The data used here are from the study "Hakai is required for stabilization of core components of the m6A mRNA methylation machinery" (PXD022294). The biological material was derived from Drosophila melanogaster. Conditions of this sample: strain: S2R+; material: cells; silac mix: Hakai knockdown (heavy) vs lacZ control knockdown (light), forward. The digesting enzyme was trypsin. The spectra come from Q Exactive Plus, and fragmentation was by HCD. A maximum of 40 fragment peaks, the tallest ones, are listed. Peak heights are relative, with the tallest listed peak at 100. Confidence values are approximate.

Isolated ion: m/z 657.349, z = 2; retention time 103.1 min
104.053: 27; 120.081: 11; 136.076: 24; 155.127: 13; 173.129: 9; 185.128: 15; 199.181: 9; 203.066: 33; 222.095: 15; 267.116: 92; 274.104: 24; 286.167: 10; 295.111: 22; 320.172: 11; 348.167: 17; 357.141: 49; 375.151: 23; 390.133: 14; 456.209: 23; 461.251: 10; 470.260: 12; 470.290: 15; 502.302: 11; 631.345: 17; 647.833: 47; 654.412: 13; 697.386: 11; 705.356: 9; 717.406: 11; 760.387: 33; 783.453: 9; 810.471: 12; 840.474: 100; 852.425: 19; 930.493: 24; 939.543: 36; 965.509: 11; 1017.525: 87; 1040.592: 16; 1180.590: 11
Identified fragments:
155.127,y1
286.167,y2
470.290,y4
654.412,y6
783.453,y7
840.474,y8
939.543,y9
1040.592,y10
203.066,b2
274.104,b3
375.151,b4
357.141,b4-H2O
456.209,b5-H2O
185.128,internal-AI
104.053,imm(M)
Possible identities:
- SDATVGEAIALMK(+8) (prob. 0.99)
Molecular formula: C49[13C]6H96N12[15N]2O20S; Calculated mass: 1312.6788 Da; Cleavages seen: 9 of 12; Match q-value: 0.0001; Source protein: Cystathionine beta-synthase (Cbs, Q9VRD9); Species: Drosophila melanogaster; Precursor neutral mass: 1312.683 Da